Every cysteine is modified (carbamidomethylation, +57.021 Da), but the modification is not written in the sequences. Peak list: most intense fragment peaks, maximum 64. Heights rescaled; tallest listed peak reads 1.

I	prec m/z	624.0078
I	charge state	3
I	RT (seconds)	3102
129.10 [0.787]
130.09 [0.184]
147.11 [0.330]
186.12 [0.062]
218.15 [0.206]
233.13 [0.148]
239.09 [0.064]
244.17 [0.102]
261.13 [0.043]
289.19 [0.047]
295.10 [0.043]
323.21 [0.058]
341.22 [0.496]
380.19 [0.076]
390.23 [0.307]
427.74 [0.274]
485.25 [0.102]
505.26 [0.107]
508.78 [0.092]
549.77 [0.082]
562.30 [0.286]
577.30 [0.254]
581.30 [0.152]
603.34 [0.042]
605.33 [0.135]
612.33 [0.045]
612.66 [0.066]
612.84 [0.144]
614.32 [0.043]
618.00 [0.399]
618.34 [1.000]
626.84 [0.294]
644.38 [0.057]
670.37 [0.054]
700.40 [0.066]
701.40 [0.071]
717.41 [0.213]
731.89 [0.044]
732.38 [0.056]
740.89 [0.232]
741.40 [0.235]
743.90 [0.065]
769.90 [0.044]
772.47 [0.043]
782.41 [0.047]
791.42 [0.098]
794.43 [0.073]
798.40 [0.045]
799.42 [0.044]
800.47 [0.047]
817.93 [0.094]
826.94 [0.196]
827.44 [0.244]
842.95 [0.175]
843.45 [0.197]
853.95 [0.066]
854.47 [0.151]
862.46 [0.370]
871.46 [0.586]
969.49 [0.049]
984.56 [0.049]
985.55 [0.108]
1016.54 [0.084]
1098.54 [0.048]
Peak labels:
618.34 → y6
129.10 → y1-H2O
871.46 → y16++
618.00 → parent-H2O+++
862.46 → b16++
147.11 → y1
390.23 → y4
626.84 → b11++
562.30 → y15+++
427.74 → y8++
577.30 → b10++
827.44 → b15++ isotope
741.40 → b13++ isotope
740.89 → b13++
717.41 → y7
218.15 → y2
843.45 → y15++ isotope
826.94 → b15++
130.09 → y1-NH3
842.95 → y15++
854.47 → y8
505.26 → y5
485.25 → y9++
791.42 → b14++
817.93 → b15-H2O++
508.78 → b9++
1016.54 → b9
549.77 → y10++
794.43 → y14++
743.90 → y13++
186.12 → b2
644.38 → b6
732.38 → b13-NH3++
670.37 → y12++
969.49 → y9
1098.54 → y10
782.41 → b14-H2O++
289.19 → y3
731.89 → b13-H2O++
772.47 → b7
Putative IDs:
#1 KGPTFLKEDHVLDTAAK (near certain, 99%)
Elemental formula: C84H136N22O26; Bonds covered: 16 of 16; Order not fixed by the main ion series: none

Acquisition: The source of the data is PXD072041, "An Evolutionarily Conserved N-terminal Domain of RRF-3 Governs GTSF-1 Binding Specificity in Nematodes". Organisms in this study: Caenorhabditis briggsae and Pristionchus pacificus. Experimental condition: material: whole animals (gravid adults); genotype: wild type; treatment: IgG control (rabbit IgG); time: adult; extract: immunoprecipitation. Enzymatic digestion was performed using trypsin. Instrument used: Q Exactive Plus. Fragmentation used: HCD.